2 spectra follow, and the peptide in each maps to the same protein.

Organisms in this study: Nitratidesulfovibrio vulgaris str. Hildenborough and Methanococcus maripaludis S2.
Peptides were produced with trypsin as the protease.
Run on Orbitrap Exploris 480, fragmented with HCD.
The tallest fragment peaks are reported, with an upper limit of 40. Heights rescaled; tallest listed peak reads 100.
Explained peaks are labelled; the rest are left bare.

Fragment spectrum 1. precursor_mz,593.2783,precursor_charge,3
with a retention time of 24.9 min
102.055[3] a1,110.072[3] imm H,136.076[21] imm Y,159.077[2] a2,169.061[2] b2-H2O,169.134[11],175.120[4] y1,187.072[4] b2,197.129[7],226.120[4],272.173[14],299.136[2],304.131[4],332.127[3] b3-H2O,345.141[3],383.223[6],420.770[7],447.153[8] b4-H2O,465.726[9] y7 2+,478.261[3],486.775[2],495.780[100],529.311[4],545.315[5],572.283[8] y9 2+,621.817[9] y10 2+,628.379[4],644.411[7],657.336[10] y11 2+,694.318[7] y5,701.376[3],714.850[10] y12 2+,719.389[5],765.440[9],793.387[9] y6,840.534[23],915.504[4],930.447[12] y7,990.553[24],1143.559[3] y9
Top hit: EGYDAVNVHVEQFDR
Probability correct: 99%

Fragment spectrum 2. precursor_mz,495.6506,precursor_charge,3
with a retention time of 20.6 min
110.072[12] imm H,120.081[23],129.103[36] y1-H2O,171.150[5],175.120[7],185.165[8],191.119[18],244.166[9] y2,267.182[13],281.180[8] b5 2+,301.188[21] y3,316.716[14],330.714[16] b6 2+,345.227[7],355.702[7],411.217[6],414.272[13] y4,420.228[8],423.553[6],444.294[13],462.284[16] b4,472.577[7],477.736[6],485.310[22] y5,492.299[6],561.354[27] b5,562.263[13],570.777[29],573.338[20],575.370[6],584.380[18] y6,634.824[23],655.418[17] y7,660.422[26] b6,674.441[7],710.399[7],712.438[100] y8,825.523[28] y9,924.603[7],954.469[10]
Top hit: PKHVVVIGAVALGPK
Probability correct: 99%
Probably mixed in: AFKWDEHEVVAR (3+, m/z 496.25): 175.120 is y1, 345.227 is y3, 444.294 is y4, 573.338 is y5, 710.399 is y6, 954.469 is y8

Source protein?
Pyridine nucleotide-disulfide oxidoreductase (DVU_3212, Q726E1, Nitratidesulfovibrio vulgaris).

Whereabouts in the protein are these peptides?
PKHVVVIGAVALGPK (2-16), EGYDAVNVHVEQFDR (361-375).

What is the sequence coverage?
Of the 569 residues in the protein, the peptides cover 30, or 5%.